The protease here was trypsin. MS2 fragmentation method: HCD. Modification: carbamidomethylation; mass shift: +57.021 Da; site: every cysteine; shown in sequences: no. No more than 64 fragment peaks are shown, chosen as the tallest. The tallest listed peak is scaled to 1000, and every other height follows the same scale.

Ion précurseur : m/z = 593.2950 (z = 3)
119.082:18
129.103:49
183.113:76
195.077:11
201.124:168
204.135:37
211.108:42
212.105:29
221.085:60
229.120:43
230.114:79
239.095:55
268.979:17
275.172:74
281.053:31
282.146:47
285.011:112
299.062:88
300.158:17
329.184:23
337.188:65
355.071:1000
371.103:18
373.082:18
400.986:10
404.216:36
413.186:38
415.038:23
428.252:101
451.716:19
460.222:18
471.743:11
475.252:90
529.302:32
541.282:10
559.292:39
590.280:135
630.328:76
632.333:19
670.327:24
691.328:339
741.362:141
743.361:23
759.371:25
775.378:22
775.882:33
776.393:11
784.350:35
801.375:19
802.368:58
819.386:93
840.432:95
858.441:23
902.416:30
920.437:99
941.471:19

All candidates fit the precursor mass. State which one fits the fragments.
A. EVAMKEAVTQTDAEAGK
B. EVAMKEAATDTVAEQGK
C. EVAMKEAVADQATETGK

A

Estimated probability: 99%
Interpreted peaks: {"129.10": "y1-H2O", "201.12": "a2", "204.14": "y2", "211.11": "b2-H2O", "212.11": "internal TQ-H2O", "229.12": "b2", "230.11": "internal TQ", "275.17": "y3", "282.15": "b3-H2O", "300.16": "b3", "329.18": "internal KEA", "404.22": "y4", "413.19": "b4-H2O", "428.25": "internal KEAV", "451.72": "y9-H2O^2", "460.22": "internal AMKE", "475.25": "y5", "541.28": "b5-H2O", "559.29": "b5", "590.28": "y6", "670.33": "b6-H2O", "691.33": "y7", "741.36": "b7-H2O", "759.37": "b7", "775.38": "y15^2", "775.88": "y15^2 13C", "801.38": "y8-H2O", "819.39": "y8", "840.43": "b8-H2O", "858.44": "b8", "902.42": "y9-H2O", "920.44": "y9", "941.47": "b9-H2O"}